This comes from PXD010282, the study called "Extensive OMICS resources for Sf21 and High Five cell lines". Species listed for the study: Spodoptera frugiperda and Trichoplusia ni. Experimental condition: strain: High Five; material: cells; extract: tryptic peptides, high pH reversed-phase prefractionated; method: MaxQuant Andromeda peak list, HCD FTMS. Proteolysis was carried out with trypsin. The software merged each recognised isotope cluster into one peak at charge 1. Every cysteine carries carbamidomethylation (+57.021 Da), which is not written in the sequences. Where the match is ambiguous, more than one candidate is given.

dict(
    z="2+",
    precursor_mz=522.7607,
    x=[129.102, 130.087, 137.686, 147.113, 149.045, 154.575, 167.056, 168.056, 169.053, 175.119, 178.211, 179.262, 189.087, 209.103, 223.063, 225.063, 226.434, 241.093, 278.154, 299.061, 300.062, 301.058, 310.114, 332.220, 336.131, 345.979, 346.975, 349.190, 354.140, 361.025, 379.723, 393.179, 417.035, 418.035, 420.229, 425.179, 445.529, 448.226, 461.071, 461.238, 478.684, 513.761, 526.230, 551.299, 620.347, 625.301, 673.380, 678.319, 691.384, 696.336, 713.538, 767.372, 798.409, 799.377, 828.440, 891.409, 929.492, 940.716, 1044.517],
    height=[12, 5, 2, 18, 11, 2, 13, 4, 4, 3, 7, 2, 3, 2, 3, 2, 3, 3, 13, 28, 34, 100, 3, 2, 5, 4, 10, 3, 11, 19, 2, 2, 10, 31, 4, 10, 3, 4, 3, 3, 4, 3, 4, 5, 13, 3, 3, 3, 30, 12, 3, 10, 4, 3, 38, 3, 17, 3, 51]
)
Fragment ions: [(147.113, "y1 +K"), (278.154, "y2 +M"), (349.190, "y3 +A"), (420.229, "y4 +A"), (620.347, "y6 +TV"), (691.384, "y7 +A"), (828.440, "y8 +H"), (929.492, "y9 +T"), (354.140, "b3 +DTH"), (425.179, "b4 +A"), (526.230, "b5 +T"), (625.301, "b6 +V"), (696.336, "b7 +A"), (767.372, "b8 +A"), (129.102, "y1-H2O"), (130.087, "y1-NH3"), (673.380, "y7-H2O"), (336.131, "b3-H2O"), (678.319, "b7-H2O"), (189.087, "a2"), (513.761, "p-H2O++"), (1044.517, "p")]
Peptide candidates: {"DTHATVAAMK": 0.99}
Mods: none; Theoretical neutral mass: 1043.5070 Da; Explained intensity: 44%; Bonds covered: 9 of 9; Protein's organism: Trichoplusia ni; Order not shown by the fragments: none